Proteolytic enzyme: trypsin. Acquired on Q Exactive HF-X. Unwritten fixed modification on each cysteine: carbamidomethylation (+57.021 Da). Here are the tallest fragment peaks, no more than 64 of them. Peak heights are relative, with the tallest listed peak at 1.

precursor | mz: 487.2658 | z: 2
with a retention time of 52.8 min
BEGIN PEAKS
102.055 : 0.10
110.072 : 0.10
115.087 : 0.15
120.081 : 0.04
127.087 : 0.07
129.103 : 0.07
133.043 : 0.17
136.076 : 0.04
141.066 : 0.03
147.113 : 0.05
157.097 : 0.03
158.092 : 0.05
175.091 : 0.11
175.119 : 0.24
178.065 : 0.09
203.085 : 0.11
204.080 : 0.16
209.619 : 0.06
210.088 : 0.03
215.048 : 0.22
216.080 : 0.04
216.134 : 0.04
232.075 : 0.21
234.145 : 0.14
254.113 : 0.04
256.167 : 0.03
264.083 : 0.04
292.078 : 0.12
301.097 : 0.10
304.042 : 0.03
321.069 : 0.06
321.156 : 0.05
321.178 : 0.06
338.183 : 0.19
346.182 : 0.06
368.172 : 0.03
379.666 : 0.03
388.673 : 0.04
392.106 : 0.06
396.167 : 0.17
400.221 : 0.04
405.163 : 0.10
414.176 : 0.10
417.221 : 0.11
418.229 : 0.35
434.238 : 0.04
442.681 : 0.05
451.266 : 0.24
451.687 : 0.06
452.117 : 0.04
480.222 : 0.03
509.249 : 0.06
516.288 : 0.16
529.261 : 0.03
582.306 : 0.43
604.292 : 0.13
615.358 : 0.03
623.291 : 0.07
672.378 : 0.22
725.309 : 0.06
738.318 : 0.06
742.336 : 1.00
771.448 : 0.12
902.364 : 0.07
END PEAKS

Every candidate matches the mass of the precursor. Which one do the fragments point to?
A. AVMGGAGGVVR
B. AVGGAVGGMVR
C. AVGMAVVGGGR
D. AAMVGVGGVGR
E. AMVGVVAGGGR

The answer is E.

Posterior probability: 99%
Peak identities: y1 at 175.119, y8 at 672.378, y6 at 516.288, y9 at 771.448, y5 at 417.221, b2 at 203.085, a2 at 175.091, y4 at 346.182, y1-NH3 at 158.092, y7 at 615.358
Further peaks fit a co-eluting peptide: EFHLNDTGEPSSK, 3+, precursor 487.56. Ions: y1 at 147.113, y2 at 234.145, y3 at 321.178, b3 at 414.176, y4 at 418.229, y6 at 604.292